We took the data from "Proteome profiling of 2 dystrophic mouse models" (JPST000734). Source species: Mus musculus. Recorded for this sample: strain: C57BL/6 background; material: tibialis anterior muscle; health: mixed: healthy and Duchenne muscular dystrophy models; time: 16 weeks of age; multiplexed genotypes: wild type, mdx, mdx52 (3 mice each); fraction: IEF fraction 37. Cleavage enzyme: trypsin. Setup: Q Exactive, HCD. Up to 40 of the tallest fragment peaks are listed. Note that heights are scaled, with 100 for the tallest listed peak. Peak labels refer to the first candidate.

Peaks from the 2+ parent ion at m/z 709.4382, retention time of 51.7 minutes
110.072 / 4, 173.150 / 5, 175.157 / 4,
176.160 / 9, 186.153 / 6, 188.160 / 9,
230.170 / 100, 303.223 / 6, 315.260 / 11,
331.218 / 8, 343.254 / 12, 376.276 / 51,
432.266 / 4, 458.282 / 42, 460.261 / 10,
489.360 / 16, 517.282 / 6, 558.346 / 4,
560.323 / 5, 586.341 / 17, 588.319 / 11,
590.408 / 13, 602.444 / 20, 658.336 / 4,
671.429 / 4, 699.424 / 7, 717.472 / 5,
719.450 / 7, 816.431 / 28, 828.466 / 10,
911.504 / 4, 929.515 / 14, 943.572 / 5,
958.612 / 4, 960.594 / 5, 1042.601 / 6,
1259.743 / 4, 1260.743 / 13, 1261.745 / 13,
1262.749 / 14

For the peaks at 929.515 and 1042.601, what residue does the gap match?
Taking the difference yields 113.086, in agreement with leucine or isoleucine (L/I), residue mass 113.084.

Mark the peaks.
y1 376.28
y2 489.36
y3 602.44
y4 717.47
y7 958.61
b1 331.22
b2 460.26
b3 517.28
b4 588.32
b6 816.43
b7 929.52
b8 1042.60
b7-H2O 911.50
a1 303.22
a2 432.27
a4 560.32
whole tag 230.17

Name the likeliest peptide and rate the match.
[+229.1629]-TEGALDLLK[+229.1629]
ID confidence: 0.99
Lower-ranked matches: none

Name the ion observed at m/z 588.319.
Peak m/z 588.319 -> b4: the first 4 residues (TEGA), charge 1+.

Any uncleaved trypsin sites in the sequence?
The peptide contains none.

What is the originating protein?
Transcription elongation factor A protein 3 (Tcea3, P23881), residues 23 to 31.